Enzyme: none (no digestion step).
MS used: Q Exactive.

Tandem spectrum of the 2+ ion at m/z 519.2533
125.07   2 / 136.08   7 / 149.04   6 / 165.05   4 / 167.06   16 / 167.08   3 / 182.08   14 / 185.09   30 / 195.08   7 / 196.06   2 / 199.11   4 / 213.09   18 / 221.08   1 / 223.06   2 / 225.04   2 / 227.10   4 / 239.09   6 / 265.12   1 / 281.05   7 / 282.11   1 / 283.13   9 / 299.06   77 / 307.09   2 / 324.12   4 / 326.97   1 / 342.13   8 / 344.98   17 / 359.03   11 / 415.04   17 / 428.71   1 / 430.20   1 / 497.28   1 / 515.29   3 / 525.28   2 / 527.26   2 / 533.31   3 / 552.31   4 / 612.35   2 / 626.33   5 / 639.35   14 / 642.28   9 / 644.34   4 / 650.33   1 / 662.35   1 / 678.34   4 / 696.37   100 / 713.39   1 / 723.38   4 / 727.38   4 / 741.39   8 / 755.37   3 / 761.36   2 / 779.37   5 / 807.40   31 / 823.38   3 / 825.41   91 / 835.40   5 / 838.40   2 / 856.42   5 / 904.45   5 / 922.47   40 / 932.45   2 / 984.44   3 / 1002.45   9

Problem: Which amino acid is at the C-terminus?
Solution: The residue is tyrosine (Y).

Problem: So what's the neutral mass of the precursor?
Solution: Mass (neutral) 1036.492 Da, computed as (m/z − 1.00728) × 2.

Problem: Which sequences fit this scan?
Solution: DPEGSRITY
Conf.: confident, 99%

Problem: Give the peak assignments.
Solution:
136.08	imm. Y
182.08	y1
185.09	a2
195.08	b2-H2O
199.11	internal-PE-CO
213.09	b2
227.10	internal-PE
265.12	y2-H2O
283.13	y2
324.12	b3-H2O
342.13	b3
428.71	b8^2+
430.20	internal-EGSR
527.26	internal-PEGSR
552.31	y4
639.35	y5
642.28	b6
696.37	y6
727.38	a7
755.37	b7
807.40	y7-H2O
825.41	y7
838.40	b8-H2O
856.42	b8
904.45	y8-H2O
922.47	y8